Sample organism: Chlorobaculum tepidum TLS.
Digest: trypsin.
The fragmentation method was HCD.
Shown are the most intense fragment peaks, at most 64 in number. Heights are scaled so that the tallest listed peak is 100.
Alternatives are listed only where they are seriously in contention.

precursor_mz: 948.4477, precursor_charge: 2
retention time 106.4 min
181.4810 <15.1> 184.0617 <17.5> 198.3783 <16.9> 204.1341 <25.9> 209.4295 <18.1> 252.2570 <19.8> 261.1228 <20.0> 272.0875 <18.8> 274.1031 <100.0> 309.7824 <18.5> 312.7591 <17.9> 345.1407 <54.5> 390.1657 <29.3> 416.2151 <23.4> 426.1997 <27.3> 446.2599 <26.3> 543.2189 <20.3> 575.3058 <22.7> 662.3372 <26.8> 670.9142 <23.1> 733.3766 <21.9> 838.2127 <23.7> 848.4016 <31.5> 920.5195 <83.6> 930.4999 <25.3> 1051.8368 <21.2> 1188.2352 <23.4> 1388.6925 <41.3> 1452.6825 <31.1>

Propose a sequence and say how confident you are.
SADAVSLM[+15.9949]SGIDASEIEGK (very high)

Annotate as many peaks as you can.
204.13,y2
446.26,y4
575.31,y5
662.34,y6
733.38,y7
848.40,y8
1452.68,y14
274.10,b3
345.14,b4
1388.69,y14-CH4SO
426.20,b5-H2O

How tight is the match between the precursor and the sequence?
Expected m/z 948.4488; deviation -1.1 ppm.

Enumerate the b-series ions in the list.
b3 and b4.